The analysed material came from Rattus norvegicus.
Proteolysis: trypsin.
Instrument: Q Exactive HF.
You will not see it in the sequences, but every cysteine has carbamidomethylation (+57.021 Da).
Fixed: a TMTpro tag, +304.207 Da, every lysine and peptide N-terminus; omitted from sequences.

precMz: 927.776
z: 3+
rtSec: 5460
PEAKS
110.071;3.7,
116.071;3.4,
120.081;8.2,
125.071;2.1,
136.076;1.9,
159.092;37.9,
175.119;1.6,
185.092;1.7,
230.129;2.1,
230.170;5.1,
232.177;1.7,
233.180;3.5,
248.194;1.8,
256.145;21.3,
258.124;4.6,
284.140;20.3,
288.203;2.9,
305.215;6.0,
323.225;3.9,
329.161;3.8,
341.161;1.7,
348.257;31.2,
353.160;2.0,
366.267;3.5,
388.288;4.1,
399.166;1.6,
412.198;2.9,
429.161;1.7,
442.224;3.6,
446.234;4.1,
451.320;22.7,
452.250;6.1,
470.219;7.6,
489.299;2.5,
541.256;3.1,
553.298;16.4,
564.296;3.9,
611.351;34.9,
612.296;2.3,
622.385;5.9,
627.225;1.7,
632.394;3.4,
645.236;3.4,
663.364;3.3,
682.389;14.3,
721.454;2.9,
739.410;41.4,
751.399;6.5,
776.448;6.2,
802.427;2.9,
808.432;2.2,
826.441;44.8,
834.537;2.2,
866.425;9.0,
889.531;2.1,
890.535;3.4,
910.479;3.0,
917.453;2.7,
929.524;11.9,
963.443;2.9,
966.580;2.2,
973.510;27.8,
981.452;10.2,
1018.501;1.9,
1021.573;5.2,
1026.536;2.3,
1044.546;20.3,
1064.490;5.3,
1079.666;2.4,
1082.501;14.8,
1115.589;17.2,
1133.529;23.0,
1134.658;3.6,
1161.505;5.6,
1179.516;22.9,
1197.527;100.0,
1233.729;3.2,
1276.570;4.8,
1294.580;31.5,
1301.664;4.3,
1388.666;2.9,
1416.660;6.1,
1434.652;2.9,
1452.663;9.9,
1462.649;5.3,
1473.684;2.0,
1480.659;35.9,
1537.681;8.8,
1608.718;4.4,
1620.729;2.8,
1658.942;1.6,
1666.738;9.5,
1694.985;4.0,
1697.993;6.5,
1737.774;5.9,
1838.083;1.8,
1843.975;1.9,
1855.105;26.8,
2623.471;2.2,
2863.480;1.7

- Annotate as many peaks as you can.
  451.320: y1 +K
611.351: y2 +C
682.389: y3 +A
739.410: y4 +G
826.441: y5 +S
973.510: y6 +F
1044.546: y7 +A
1115.589: y8 +A
1301.664: y9 +W
452.250: b1 +M[Oxidation]
553.298: b2 +T
751.399: b4 +PT
866.425: b5 +D
981.452: b6 +D
1082.501: b7 +T
1197.527: b8 +D
1294.580: b9 +P
1480.659: b10 +W
1666.738: b11 +W
1737.774: b12 +A
808.432: y5-H2O
1026.536: y7-H2O
489.299: b2-CH4SO
802.427: b5-CH4SO
917.453: b6-CH4SO
963.443: b6-H2O
1018.501: b7-CH4SO
1064.490: b7-H2O
1133.529: b8-CH4SO
1179.516: b8-H2O
1276.570: b9-H2O
1416.660: b10-CH4SO
1462.649: b10-H2O
1452.663: a10
230.129: internal WA-CO
256.145: internal PW-CO
258.124: internal WA
284.140: internal PW
329.161: internal WAA
399.166: internal DPW
429.161: internal PTDD
470.219: internal PWW
541.256: internal PWWA
612.296: internal PWWAA
645.236: internal PTDDTD
120.081: immonium F
159.092: immonium W
305.215: cleaved tag

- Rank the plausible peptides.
  - M[Oxidation]TPTDDTDPWWAAFSGACK (very strong, 99%)

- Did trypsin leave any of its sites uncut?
  No missed cleavages.

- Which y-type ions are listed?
  y1, y2, y3, y4, y5, y6, y7, y8 and y9.

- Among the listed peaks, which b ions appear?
  b1, b2, b4, b5, b6, b7, b8, b9, b10, b11 and b12.

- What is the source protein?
  Aminoacylase-1A (Acy1a, Q6AYS7), residues 314 to 332 (not unique: other genes encoding it, 3).